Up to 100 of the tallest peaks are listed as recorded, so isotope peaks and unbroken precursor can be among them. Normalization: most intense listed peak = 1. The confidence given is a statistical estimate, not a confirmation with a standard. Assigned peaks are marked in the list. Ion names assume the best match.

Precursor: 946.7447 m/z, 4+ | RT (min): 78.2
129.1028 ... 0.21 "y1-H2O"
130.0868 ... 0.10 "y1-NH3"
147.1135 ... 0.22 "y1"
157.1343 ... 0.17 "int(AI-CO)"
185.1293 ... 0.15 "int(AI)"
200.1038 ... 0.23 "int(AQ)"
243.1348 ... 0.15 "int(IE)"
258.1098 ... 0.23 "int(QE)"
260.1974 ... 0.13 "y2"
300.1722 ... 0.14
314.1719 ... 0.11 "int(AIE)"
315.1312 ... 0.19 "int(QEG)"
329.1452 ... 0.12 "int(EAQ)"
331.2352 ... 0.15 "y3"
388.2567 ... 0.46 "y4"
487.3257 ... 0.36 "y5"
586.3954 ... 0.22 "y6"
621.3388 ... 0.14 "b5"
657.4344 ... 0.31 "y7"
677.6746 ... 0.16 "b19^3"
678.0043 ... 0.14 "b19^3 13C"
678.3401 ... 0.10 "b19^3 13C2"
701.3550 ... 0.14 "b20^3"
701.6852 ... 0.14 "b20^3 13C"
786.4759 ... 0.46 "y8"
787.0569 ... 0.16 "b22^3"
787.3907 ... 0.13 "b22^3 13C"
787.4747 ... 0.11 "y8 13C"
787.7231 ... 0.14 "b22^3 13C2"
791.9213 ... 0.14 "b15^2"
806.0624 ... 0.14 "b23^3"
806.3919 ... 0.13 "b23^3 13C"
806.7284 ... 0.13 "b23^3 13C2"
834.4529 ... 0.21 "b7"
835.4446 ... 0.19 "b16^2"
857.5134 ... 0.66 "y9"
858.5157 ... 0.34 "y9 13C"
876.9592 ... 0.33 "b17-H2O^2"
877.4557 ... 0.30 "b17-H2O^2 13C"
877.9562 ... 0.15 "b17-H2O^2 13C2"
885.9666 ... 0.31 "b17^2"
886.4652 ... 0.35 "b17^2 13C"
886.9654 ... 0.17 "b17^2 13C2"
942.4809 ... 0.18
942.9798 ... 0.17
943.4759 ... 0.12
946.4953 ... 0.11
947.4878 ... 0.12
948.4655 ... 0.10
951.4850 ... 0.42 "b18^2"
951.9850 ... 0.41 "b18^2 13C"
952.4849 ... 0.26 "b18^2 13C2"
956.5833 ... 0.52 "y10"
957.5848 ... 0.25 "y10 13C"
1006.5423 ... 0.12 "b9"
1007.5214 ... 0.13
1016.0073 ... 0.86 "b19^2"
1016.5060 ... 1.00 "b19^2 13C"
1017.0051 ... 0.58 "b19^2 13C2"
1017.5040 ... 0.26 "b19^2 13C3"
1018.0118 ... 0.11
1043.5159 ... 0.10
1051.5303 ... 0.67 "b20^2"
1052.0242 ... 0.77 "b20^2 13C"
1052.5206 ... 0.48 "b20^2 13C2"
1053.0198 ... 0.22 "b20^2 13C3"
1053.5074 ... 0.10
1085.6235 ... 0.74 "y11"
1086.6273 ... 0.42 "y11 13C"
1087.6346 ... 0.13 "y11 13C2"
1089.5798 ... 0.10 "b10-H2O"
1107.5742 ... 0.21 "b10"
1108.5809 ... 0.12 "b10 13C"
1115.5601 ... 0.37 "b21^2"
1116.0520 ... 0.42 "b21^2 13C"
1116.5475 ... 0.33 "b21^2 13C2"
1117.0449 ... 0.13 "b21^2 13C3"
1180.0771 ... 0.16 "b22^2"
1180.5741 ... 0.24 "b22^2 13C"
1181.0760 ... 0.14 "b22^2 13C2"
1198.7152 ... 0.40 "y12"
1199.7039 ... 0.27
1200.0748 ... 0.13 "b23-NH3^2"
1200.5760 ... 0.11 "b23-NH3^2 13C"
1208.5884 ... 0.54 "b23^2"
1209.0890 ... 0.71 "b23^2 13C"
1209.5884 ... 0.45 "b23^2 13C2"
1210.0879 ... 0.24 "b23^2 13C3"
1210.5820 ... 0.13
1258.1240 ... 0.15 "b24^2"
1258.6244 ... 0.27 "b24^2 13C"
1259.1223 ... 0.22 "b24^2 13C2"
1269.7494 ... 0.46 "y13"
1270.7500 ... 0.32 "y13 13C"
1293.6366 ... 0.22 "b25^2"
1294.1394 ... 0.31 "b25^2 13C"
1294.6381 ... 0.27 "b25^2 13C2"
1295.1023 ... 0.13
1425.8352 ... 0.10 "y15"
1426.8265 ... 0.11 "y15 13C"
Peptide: LIQHENVTATPHLGASTMEAQEGVAIEVAEAVVGALK
Chance of being right: 0.99
Modifications: none
Formula: C164H271N45O55S
Calculated monoisotopic mass: 3782.9513 Da
Precursor error: -0.4 ppm
Explained intensity: 93%
Bonds covered: 26 of 36
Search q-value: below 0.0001
Observed mass: 3782.950 Da

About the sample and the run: The digesting enzyme was trypsin. The data were collected using HCD fragmentation.